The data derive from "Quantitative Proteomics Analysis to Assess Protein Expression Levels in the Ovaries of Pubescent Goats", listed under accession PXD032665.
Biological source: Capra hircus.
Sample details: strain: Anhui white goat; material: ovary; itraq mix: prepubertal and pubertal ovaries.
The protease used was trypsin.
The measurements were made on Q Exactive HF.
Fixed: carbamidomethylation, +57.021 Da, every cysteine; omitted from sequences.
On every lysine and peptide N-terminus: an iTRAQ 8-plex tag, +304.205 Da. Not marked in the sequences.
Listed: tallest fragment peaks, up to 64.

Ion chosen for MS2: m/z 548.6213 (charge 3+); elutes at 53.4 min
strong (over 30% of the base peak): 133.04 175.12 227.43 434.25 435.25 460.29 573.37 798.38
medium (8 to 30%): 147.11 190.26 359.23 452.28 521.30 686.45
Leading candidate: FCADCIITALR
How sure: 99%
Modified residues: only the fixed ones | Calculated mass: 1642.8478 Da | Matched intensity: 48% | Bond coverage: 7 of 10 | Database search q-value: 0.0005 | Observed mass: 1642.842 Da
Assignments: 175.12 is y1, 359.23 is y3, 460.29 is y4, 573.37 is y5, 686.45 is y6, 452.28 is b1, 798.38 is b4, 133.04 is imm(C(cam))